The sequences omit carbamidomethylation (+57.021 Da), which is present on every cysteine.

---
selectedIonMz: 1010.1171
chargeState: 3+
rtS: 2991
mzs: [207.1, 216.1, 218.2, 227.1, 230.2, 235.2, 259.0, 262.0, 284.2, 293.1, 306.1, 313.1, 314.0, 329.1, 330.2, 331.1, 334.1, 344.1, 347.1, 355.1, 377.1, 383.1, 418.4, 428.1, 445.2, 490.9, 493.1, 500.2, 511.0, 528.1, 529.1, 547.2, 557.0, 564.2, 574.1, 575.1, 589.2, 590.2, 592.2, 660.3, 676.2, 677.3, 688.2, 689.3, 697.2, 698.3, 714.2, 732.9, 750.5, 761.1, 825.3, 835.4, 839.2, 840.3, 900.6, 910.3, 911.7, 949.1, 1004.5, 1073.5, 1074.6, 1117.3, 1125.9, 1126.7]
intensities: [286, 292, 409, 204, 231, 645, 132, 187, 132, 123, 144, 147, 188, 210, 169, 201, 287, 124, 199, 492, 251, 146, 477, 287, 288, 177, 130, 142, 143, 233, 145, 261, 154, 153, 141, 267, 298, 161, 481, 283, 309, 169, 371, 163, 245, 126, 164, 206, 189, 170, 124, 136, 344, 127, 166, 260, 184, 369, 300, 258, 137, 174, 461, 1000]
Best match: TNDNM(+15.99)WPEQPHVFTLEYAYEEAEAK (confidence 0.99)
Modified residues: oxidation on M5; Chemical formula: C135H190N32O46S; Calculated monoisotopic mass: 3027.3233 Da; Error: +2.0 ppm; Matched intensity: 40%; Bonds covered: 15 of 24; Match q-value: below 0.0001
Identified fragments:
216.1 → b2
218.2 → y2
313.1 → b3-H2O
314.0 → b3-NH3
329.1 → y3-H2O
331.1 → b3
347.1 → y3
418.4 → y4
428.1 → b4-NH3
445.2 → b4
547.2 → y5
575.1 → b5-NH3
592.2 → b5
676.2 → y6
677.3 → y6 13C
839.2 → y7
840.3 → y7 13C
900.6 → y15++
910.3 → y8
949.1 → y16++
1073.5 → y9
1074.6 → y9 13C
1125.9 → y19++

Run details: In terms of species, the sample is from Bacillus subtilis subsp. subtilis NCIB 3610 = ATCC 6051 = DSM 10. Conditions of this sample: strain: NCIB 3610; material: pellicle biofilm cells; time: 32 h. The protease here was trypsin. Fragmentation by HCD. Expect fragment mass errors of up to 0.5 m/z.